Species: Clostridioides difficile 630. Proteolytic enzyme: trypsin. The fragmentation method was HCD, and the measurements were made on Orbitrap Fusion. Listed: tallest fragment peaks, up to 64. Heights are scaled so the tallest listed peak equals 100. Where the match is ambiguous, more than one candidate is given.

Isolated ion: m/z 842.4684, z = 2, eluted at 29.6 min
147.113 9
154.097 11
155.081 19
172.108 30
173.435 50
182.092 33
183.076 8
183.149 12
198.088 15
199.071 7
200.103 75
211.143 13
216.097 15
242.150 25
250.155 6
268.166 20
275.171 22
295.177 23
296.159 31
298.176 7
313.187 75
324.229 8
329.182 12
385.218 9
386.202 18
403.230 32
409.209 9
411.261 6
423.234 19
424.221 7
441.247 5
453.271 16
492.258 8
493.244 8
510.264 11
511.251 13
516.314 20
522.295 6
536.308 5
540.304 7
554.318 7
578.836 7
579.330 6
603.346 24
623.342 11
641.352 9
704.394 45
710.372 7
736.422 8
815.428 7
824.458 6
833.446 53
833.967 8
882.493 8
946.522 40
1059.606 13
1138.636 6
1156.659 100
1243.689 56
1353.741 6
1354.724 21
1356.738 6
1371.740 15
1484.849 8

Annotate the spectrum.
147.11 y1, 275.17 y3, 403.23 y4, 516.31 y5, 603.35 y6, 704.39 y7, 946.52 y9, 1059.61 y10, 1156.66 y11, 578.84 y11^2+, 1243.69 y12, 1371.74 y13, 200.10 b2, 313.19 b3, 441.25 b4, 385.22 y4-H2O, 386.20 y4-NH3, 815.43 y8-H2O, 1353.74 y13-H2O, 1354.72 y13-NH3, 182.09 b2-H2O, 183.08 b2-NH3, 295.18 b3-H2O, 296.16 b3-NH3, 423.23 b4-H2O, 424.22 b4-NH3, 510.26 b5-H2O, 511.25 b5-NH3, 172.11 a2, 183.15 int(PL-CO), 198.09 int(QS-H2O), 211.14 int(PL), 216.10 int(QS), 242.15 int(IQ), 298.18 int(SPL), 324.23 int(PLL), 329.18 int(IQS), 411.26 int(SPLL), 453.27 int(PLLE), 554.32 int(PLLET), 641.35 int(PLLETS)

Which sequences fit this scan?
QAIQSPLLETSIQGAK (confidence 99%)

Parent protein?
Cell division protein FtsZ (ftsZ, Q182X9), residues 244 to 259.

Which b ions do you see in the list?
b2, b3 and b4.